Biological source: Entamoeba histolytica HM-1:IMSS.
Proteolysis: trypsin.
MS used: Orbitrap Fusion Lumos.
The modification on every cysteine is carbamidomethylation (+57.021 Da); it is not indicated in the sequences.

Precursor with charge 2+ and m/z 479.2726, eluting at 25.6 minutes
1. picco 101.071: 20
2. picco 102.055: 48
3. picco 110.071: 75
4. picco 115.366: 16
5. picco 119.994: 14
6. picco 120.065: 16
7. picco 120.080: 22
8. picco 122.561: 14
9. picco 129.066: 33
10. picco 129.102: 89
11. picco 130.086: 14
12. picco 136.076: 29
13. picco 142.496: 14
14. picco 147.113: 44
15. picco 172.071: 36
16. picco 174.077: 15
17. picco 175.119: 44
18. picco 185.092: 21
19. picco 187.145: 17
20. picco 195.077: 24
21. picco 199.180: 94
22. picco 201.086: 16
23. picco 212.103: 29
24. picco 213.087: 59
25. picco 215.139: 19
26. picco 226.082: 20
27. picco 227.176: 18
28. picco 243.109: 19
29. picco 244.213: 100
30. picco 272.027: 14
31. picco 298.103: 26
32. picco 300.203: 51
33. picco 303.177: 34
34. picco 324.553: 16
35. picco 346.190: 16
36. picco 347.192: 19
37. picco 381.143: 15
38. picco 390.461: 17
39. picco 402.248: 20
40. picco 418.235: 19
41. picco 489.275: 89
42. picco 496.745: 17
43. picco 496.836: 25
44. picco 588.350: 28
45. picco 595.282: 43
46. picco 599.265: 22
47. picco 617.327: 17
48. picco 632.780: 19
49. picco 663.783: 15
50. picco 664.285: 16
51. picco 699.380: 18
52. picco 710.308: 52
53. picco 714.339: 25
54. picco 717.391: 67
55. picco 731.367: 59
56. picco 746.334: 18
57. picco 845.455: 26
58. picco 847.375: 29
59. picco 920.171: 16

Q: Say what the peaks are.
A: 101.071 -> Q immonium; 102.055 -> E immonium; 129.102 -> y1-H2O; 130.086 -> y1-NH3; 147.113 -> y1; 199.180 -> a2; 227.176 -> b2; 347.192 -> y3; 418.235 -> y4; 617.327 -> y6; 714.339 -> y7-NH3; 731.367 -> y7

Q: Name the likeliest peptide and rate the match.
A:
#1 LINQAAAEK [very high, 99%]

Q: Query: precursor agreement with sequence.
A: The expected m/z is 479.2718, making the error +1.6 ppm.